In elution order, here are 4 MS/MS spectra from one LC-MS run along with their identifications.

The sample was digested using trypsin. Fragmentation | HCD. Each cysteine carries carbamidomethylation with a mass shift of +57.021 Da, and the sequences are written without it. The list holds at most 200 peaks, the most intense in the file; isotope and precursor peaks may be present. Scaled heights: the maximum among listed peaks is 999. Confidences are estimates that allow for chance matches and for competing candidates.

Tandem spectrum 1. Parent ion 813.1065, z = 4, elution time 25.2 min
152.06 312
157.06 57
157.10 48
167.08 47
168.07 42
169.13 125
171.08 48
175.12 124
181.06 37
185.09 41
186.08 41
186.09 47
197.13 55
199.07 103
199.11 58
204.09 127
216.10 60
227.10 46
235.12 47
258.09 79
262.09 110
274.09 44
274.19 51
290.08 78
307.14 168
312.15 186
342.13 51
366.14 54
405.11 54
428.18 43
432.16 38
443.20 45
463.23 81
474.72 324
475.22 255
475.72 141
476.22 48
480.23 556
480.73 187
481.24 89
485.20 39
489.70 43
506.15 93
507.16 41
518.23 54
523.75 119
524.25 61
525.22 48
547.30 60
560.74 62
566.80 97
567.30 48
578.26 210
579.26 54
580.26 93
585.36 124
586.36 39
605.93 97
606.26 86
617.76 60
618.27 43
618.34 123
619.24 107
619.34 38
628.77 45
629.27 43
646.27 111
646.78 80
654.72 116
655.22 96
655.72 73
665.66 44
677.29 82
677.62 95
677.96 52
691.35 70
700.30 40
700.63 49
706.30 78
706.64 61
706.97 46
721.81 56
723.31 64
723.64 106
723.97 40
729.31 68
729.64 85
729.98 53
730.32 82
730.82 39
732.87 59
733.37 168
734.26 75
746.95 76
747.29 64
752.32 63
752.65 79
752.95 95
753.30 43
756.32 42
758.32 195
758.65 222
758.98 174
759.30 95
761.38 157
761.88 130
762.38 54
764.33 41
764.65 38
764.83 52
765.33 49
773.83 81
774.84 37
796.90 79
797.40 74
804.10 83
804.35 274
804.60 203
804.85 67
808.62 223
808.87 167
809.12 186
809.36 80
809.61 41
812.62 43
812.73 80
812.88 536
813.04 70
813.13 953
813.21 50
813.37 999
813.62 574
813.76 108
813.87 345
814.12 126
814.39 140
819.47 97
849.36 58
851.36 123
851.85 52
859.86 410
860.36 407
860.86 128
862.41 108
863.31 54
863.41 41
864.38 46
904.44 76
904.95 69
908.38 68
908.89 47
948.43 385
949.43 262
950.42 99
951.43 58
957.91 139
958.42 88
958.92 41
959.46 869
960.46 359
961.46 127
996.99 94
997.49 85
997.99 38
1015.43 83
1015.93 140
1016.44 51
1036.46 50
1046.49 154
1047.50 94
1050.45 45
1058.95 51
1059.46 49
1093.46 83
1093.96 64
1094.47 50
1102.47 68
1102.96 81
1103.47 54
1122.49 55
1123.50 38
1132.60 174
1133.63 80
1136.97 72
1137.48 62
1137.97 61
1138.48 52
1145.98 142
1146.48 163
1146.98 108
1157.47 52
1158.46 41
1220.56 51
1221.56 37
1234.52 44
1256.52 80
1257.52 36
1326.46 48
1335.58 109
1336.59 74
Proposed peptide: GDGGRHPGDEAANGPASGDPVDSSSPEDACIVR [almost certain, 99%]
Fragment ions:
157.10	internal SP-CO
167.08	internal SP-H2O
169.13	internal PV-CO
175.12	y1+
185.09	internal SP
186.09	internal AN
197.13	internal PV
199.11	internal PE-CO
216.10	internal ASG
227.10	internal PE
235.12	internal HP
274.19	y2+
312.15	internal DPV
342.13	internal PED
428.18	internal PASGD
443.20	b5+
480.23	y8++
480.73	y8++ isotope
481.24	y8++ 2nd isotope
489.70	b10++
523.75	y9++
524.25	y9++ isotope
525.22	b11++
547.30	y4+
560.74	b12++
580.26	b6+
605.93	b20+++
606.26	b20+++ isotope
617.76	b13++
618.27	b13++ isotope
618.34	y5+
619.34	y5+ isotope
646.27	b14++
646.78	b14++ isotope
677.29	b22+++
677.62	b22+++ isotope
677.96	b22+++ 2nd isotope
706.30	b23+++
706.64	b23+++ isotope
706.97	b23+++ 2nd isotope
721.81	b16-NH3++
730.32	b16++
730.82	b16++ isotope
733.37	y6+
764.33	b25+++
764.83	b17-H2O++
765.33	b17-H2O++ isotope
773.83	b17++
849.36	b9+
859.86	b19++
860.36	b19++ isotope
860.86	b19++ 2nd isotope
862.41	y7+
863.41	y7+ isotope
908.38	b20++
908.89	b20++ isotope
957.91	b21++
958.42	b21++ isotope
958.92	b21++ 2nd isotope
959.46	y8+
960.46	y8+ isotope
961.46	y8+ 2nd isotope
1015.43	b22++
1015.93	b22++ isotope
1016.44	b22++ 2nd isotope
1046.49	y9+
1047.50	y9+ isotope
1050.45	b23-NH3++
1058.95	b23++
1059.46	b23++ isotope
1093.46	b24-H2O++
1093.96	b24-H2O++ isotope
1094.47	b24-H2O++ 2nd isotope
1102.47	b24++
1102.96	b24++ isotope
1103.47	b24++ 2nd isotope
1136.97	b25-H2O++
1137.48	b25-H2O++ isotope
1145.98	b25++
1146.48	b25++ isotope
1146.98	b25++ 2nd isotope
1220.56	y11+
1221.56	y11+ isotope
1234.52	b13+
1335.58	y12+
1336.59	y12+ isotope

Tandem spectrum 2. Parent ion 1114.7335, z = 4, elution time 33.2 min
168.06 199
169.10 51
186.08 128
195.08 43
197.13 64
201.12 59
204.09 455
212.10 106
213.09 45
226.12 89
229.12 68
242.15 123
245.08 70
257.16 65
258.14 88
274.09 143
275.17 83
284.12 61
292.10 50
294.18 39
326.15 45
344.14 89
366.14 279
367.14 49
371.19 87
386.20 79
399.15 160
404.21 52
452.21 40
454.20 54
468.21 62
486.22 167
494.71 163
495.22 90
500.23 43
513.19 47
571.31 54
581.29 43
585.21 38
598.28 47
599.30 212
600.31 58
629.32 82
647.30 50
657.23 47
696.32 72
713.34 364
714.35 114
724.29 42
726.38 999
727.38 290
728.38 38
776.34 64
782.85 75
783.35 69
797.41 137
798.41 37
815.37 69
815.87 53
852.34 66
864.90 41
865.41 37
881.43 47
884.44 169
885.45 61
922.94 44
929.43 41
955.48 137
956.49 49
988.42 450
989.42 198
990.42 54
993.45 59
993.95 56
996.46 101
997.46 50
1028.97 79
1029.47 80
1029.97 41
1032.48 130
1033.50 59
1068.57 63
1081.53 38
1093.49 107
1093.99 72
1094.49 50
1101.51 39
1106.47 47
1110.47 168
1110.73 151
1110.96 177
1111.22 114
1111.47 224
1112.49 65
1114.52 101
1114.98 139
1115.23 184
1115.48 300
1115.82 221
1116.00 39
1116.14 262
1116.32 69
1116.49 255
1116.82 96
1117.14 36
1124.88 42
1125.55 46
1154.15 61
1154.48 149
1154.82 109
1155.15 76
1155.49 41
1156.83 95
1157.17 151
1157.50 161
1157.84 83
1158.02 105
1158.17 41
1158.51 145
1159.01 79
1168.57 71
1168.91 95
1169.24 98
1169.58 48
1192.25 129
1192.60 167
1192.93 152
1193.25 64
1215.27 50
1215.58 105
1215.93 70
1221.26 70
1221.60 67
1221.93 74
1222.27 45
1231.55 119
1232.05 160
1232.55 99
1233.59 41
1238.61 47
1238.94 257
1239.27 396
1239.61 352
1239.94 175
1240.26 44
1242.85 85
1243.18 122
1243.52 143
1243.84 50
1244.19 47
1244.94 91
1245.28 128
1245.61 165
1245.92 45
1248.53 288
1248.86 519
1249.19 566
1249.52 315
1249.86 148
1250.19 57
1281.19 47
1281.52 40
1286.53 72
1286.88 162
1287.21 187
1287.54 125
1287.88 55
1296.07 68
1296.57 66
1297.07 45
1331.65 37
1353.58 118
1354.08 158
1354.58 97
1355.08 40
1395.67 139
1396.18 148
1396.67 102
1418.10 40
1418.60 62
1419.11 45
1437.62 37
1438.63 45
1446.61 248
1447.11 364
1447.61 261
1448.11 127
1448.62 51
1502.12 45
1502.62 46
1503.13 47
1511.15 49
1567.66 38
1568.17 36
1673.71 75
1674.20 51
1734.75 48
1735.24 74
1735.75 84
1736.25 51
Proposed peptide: AAVEDINPADDPNNQGEDEFEEAEQVREENLPDENEEQK [almost certain, 99%]
Fragment ions:
242.15	b3+
257.16	y2-H2O+
258.14	y2-NH3+
275.17	y2+
284.12	internal PAD
326.15	internal PNN
344.14	internal VED
371.19	b4+
386.20	y3-H2O+
399.15	internal PADD
404.21	y3+
454.20	internal PNNQ
468.21	b5-H2O+
486.22	b5+
494.71	y8++
495.22	y8++ isotope
581.29	b6-H2O+
585.21	internal PDENE
599.30	b6+
600.31	b6+ isotope
647.30	y5+
696.32	b7-NH3+
713.34	b7+
714.35	b7+ isotope
776.34	y6+
815.37	y13++
815.87	y13++ isotope
864.90	y14++
865.41	y14++ isotope
881.43	b9+
988.42	y8+
989.42	y8+ isotope
990.42	y8+ 2nd isotope
993.45	y16++
993.95	y16++ isotope
996.46	b10+
997.46	b10+ isotope
1028.97	y17++
1029.47	y17++ isotope
1029.97	y17++ 2nd isotope
1093.49	y18++
1093.99	y18++ isotope
1094.49	y18++ 2nd isotope
1101.51	y9+
1110.47	parent-NH3++++
1110.73	parent-NH3++++ isotope
1154.15	y29+++
1154.48	y29+++ isotope
1154.82	y29+++ 2nd isotope
1155.15	y29+++ 3rd isotope
1158.02	y19++
1158.51	y19++ isotope
1159.01	y19++ 2nd isotope
1231.55	y20++
1232.05	y20++ isotope
1232.55	y20++ 2nd isotope
1248.53	y32+++
1248.86	y32+++ isotope
1249.19	y32+++ 2nd isotope
1249.52	y32+++ 3rd isotope
1286.53	y33+++
1286.88	y33+++ isotope
1287.21	y33+++ 2nd isotope
1287.54	y33+++ 3rd isotope
1296.07	y21++
1296.57	y21++ isotope
1297.07	y21++ 2nd isotope
1353.58	y22++
1354.08	y22++ isotope
1354.58	y22++ 2nd isotope
1355.08	y22++ 3rd isotope
1418.10	y23++
1418.60	y23++ isotope
1419.11	y23++ 2nd isotope
1437.62	y24-H2O++
1446.61	y24++
1447.11	y24++ isotope
1447.61	y24++ 2nd isotope
1448.11	y24++ 3rd isotope
1502.12	y25-NH3++
1502.62	y25-NH3++ isotope
1503.13	y25-NH3++ 2nd isotope
1567.66	y26++
1568.17	y26++ isotope
1734.75	b31++
1735.24	b31++ isotope
1735.75	b31++ 2nd isotope
1736.25	b31++ 3rd isotope

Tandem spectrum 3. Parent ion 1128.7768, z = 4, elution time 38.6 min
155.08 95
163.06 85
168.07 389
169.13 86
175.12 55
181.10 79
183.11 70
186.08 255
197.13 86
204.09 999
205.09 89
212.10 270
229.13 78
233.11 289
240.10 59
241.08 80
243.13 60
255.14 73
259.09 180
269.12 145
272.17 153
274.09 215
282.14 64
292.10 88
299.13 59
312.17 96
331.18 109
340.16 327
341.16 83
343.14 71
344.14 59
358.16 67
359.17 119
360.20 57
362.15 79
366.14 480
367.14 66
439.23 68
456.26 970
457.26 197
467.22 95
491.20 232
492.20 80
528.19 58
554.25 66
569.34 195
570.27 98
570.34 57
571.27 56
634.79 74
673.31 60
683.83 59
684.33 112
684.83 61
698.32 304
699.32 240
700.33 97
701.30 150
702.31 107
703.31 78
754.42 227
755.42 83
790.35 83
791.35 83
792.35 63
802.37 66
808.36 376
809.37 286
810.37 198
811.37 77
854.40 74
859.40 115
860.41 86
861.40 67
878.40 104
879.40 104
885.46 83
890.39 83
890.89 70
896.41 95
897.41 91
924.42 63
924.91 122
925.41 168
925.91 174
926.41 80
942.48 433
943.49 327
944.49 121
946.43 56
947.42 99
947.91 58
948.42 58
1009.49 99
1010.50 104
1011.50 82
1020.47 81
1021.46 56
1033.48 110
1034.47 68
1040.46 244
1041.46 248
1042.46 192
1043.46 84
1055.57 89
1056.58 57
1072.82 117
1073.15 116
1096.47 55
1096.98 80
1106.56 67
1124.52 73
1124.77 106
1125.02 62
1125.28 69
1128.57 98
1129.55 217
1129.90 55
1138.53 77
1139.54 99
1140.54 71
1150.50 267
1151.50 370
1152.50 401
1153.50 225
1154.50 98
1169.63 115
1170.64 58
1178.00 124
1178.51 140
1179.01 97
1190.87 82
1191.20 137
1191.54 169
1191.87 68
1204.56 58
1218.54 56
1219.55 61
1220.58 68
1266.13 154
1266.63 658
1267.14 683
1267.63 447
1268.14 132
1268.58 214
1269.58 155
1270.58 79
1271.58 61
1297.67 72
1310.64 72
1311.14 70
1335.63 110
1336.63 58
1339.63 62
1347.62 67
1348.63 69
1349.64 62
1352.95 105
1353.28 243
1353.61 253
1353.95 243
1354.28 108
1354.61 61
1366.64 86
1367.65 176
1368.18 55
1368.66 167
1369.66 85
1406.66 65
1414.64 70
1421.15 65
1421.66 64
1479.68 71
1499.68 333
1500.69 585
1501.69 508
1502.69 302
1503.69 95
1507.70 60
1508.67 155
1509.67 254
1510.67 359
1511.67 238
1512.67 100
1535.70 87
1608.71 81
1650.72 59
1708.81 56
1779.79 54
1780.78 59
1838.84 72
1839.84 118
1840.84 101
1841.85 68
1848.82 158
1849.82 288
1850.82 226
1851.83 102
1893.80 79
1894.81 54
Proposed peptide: RTLTQNTQYNDAEDEGGPNSYPVYLMEQQNLGMGQIPSPR [highly likely, 90%]
Fragment ions:
175.12	y1+
255.14	y2-NH3+
272.17	y2+
439.23	y4-NH3+
456.26	y4+
457.26	y4+ isotope
569.34	y5+
570.34	y5+ isotope
754.42	y7+
755.42	y7+ isotope
885.46	y8+
890.39	b15++
890.89	b15++ isotope
942.48	y9+
943.49	y9+ isotope
944.49	y9+ 2nd isotope
947.42	b17++
1055.57	y10+
1056.58	y10+ isotope
1096.47	b20++
1096.98	b20++ isotope
1106.56	b9+
1124.52	parent-NH3++++
1124.77	parent-NH3++++ isotope
1125.02	parent-NH3++++ 2nd isotope
1125.28	parent-NH3++++ 3rd isotope
1178.00	b21++
1178.51	b21++ isotope
1179.01	b21++ 2nd isotope
1220.58	b10+
1297.67	y12+
1335.63	b11+
1336.63	b11+ isotope
1406.66	b12+
1479.68	b26++
1535.70	b13+
1650.72	b14+
1779.79	b15+
1780.78	b15+ isotope
1893.80	b17+
1894.81	b17+ isotope

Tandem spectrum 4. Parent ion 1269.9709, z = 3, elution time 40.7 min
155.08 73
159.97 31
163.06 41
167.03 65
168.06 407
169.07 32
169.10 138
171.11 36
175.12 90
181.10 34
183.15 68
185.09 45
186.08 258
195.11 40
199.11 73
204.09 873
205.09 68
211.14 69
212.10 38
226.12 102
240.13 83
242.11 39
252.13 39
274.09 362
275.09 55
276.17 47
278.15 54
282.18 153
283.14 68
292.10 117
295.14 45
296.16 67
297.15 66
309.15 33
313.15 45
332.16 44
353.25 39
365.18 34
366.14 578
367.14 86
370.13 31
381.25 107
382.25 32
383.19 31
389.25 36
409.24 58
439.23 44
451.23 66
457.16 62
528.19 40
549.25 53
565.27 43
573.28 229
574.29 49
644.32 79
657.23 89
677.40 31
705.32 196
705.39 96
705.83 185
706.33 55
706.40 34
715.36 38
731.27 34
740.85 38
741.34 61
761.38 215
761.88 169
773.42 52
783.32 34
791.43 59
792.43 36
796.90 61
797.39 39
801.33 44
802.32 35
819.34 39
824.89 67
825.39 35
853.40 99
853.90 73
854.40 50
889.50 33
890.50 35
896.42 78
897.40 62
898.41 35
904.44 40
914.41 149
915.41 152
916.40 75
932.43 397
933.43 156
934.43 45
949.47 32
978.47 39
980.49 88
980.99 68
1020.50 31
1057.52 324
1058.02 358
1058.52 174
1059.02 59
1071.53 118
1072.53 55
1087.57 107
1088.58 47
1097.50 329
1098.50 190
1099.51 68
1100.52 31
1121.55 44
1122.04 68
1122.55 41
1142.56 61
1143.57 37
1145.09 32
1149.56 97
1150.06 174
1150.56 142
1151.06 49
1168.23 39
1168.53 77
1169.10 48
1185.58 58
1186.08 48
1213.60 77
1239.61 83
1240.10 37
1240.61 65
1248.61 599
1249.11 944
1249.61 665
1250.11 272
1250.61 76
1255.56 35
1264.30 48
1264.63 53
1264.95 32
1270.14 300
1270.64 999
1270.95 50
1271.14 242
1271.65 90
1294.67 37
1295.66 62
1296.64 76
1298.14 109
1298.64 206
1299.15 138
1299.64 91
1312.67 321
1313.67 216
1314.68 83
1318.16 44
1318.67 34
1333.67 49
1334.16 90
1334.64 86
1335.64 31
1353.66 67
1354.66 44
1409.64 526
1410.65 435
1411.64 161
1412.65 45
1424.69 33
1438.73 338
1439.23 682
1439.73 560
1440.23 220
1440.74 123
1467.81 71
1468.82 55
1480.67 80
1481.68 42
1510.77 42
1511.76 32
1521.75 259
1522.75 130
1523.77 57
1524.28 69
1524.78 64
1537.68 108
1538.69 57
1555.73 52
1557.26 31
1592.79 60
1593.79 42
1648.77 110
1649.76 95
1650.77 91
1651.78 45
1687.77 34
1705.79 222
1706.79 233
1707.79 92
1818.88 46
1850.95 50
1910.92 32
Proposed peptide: ENSGSSSIGIPIAVPTPSPPTIGPAAPGSAPGSQYGTMTR [highly likely, 90%]
Fragment ions:
175.12	y1+
226.12	internal GPA
240.13	internal PAA
242.11	internal PGS
276.17	y2+
278.15	internal PTP-H2O
282.18	internal PIA
283.14	y5++
296.16	internal PTP
297.15	internal GPAA
313.15	internal APGS
370.13	b4-H2O+
381.25	internal IGIP
382.25	internal IGIP isotope
383.19	internal PTPS
409.24	internal PPTI
457.16	b5-H2O+
549.25	y10++
565.27	y5+
705.32	y14++
705.83	y14++ isotope
706.33	y14++ 2nd isotope
740.85	y15++
741.34	y15++ isotope
801.33	b9-H2O+
802.32	b9-NH3+
819.34	b9+
824.89	y17++
825.39	y17++ isotope
853.40	y18++
853.90	y18++ isotope
854.40	y18++ 2nd isotope
914.41	b10-H2O+
915.41	b10-NH3+
916.40	b10-NH3+ isotope
932.43	b10+
933.43	b10+ isotope
934.43	b10+ 2nd isotope
1057.52	y22++
1058.02	y22++ isotope
1058.52	y22++ 2nd isotope
1059.02	y22++ 3rd isotope
1097.50	y10+
1098.50	y10+ isotope
1142.56	b12+
1143.57	b12+ isotope
1149.56	y24++
1150.06	y24++ isotope
1150.56	y24++ 2nd isotope
1151.06	y24++ 3rd isotope
1168.53	y11+
1213.60	b13+
1239.61	y26-H2O++
1240.10	y26-H2O++ isotope
1240.61	y26-H2O++ 2nd isotope
1248.61	y26++
1249.11	y26++ isotope
1249.61	y26++ 2nd isotope
1250.11	y26++ 3rd isotope
1255.56	y12+
1264.30	parent-NH3+++
1264.63	parent-NH3+++ isotope
1294.67	b14-H2O+
1298.14	y27++
1298.64	y27++ isotope
1299.15	y27++ 2nd isotope
1299.64	y27++ 3rd isotope
1312.67	b14+
1313.67	b14+ isotope
1314.68	b14+ 2nd isotope
1333.67	y28++
1334.16	y28++ isotope
1409.64	y14+
1410.65	y14+ isotope
1411.64	y14+ 2nd isotope
1412.65	y14+ 3rd isotope
1438.73	y30++
1439.23	y30++ isotope
1439.73	y30++ 2nd isotope
1440.23	y30++ 3rd isotope
1480.67	y15+
1481.68	y15+ isotope
1510.77	b16+
1511.76	b16+ isotope
1648.77	y17+
1687.77	y18-H2O+
1705.79	y18+
1706.79	y18+ isotope
1707.79	y18+ 2nd isotope
1818.88	y19+